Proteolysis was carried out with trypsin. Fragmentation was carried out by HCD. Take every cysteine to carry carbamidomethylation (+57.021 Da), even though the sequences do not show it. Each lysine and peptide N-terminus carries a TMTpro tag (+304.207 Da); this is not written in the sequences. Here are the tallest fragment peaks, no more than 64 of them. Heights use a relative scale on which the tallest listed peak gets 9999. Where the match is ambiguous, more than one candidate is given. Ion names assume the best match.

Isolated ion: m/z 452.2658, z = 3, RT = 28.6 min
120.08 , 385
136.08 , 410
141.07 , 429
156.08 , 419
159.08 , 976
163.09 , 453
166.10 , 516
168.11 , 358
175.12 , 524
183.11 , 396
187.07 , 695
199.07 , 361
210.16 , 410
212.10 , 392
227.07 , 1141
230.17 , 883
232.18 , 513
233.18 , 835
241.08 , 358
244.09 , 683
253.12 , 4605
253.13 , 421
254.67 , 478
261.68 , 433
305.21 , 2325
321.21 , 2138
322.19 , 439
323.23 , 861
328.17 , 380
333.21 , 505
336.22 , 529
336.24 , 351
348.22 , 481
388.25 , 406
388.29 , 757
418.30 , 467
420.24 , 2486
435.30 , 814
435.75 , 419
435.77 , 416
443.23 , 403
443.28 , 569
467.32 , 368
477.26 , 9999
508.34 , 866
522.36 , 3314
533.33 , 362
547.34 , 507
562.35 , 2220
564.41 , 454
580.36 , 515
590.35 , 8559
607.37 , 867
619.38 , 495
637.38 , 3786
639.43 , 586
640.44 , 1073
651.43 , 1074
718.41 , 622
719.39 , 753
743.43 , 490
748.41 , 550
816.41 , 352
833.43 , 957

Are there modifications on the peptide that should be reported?
No modifications to list.

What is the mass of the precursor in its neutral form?
Mass (neutral) 1353.776 Da, computed as (m/z − 1.00728) × 3.

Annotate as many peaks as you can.
y2 +AK (522.36), y2(2+) (261.68), y3 +D (637.38), b1 +D (420.24), b2 +G (477.26), b3 +L (590.35), b4 +Q (718.41), b5 +D (833.43), y3-18 (619.38), y4-17 (748.41), b5-17 (816.41), a3 (562.35), int DA-28 (159.08), int DA (187.07), int QD (244.09), whole tag (305.21)

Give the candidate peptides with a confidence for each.
DGLQDAK
Confidence: very likely

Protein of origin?
Choline/ethanolamine kinase (Chkb, O55229), residues 21 to 27 (other genes whose proteins hold it: 1).

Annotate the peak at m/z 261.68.
Assignment for m/z 261.68: y2(2+), i.e. the last 2 residues (AK), charge 2+.

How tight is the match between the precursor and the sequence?
Calculated m/z: 452.2656; error: +0.5 ppm.

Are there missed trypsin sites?
Zero.